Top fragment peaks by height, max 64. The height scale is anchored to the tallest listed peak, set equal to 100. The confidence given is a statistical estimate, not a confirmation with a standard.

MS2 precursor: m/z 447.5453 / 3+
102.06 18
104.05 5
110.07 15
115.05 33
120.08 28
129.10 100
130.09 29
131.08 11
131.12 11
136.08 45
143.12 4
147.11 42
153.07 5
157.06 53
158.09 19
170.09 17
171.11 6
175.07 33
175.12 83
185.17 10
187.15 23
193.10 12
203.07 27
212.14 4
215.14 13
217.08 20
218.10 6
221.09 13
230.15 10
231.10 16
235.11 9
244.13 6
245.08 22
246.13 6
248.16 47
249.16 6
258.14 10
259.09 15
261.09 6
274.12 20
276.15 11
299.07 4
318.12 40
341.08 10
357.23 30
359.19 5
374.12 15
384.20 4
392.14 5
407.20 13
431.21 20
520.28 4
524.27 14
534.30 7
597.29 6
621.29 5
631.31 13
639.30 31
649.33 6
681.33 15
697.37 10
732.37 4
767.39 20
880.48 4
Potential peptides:
1. SDEEIKDFETK (0.99)
Elemental formula: C57H89N13O24
Calculated mass: 1339.6143 Da
Error: -0.2 ppm
Matched intensity: 38%
Bonds covered: 7 of 10
Taxon: Neurospora crassa
Precursor neutral mass: 1339.614 Da
Annotated peaks: 129.10 [y1-H2O]; 248.16 [y2]; 147.11 [y1]; 175.07 [a2]; 639.30 [y5]; 130.09 [y1-NH3]; 120.08 [immonium F]; 203.07 [b2]; 767.39 [y6]; 102.06 [immonium E]; 374.12 [internal DEE]; 524.27 [y4]; 230.15 [y2-H2O]; 621.29 [y5-H2O]; 359.19 [y3-H2O]; 392.14 [internal DFE]; 880.48 [y7]; 384.20 [y6++]

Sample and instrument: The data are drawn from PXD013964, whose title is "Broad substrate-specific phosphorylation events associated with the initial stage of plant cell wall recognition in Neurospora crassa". organism=Neurospora crassa. Experimental condition: strain: FGSC 2489; genotype: wild type; medium: Vogel's salts, pre-grown on 2% sucrose; treatment: cellobiose; dose: 0.5%; time: 2 minute. Digested with trypsin. Mass spectrometer used: Q Exactive.